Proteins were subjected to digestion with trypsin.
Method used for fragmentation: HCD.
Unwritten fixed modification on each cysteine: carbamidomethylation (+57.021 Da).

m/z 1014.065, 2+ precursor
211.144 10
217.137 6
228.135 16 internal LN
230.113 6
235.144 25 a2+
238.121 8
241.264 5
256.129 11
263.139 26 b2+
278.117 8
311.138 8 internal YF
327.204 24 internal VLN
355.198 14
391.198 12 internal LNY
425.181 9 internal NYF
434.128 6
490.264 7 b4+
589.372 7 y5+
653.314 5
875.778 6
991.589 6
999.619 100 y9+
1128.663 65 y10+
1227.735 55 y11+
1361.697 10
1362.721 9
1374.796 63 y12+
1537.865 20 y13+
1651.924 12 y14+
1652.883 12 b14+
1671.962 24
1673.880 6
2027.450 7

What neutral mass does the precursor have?
Neutral mass = 2 × (m/z − 1.00728) = 2026.115 Da.

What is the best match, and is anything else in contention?
- YVLNYFVEPSLITIVTR	99%